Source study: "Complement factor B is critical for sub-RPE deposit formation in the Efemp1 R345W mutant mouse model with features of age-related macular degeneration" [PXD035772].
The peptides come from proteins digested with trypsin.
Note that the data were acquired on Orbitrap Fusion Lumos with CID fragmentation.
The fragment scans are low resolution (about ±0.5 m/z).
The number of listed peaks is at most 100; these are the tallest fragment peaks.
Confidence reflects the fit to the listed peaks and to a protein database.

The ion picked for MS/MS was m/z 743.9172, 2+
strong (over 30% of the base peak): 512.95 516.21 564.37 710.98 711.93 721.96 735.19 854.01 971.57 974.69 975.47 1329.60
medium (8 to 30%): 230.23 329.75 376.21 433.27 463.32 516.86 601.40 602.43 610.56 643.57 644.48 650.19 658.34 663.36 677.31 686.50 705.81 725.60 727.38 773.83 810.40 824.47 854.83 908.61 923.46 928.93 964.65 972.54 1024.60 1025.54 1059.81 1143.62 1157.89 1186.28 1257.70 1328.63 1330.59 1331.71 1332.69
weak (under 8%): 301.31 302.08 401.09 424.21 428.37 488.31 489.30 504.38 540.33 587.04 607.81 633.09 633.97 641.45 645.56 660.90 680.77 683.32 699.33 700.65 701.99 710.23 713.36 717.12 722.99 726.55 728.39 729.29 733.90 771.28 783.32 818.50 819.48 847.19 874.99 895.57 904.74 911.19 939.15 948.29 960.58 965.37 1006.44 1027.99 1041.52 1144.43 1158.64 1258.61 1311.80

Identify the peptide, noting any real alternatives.
* (tmt)-NGDFFITSK(tmt) [99%]

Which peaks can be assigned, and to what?
376.21 [y1], 401.09 [b2], 463.32 [y2], 488.31 [a3], 516.21 [b3], 564.37 [y3], 663.36 [b4], 677.31 [y4], 735.19 [parent-H2O++], 810.40 [b5], 824.47 [y5], 923.46 [b6], 971.57 [y6], 972.54 [y6 M+1], 1006.44 [b7-H2O], 1024.60 [b7], 1025.54 [b7 M+1], 1143.62 [y8], 1144.43 [y8 M+1]

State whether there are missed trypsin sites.
Missed sites: 0.

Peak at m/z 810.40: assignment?
The identity of the m/z 810.40 peak is b5: the first 5 residues (NGDFF), charge 1+.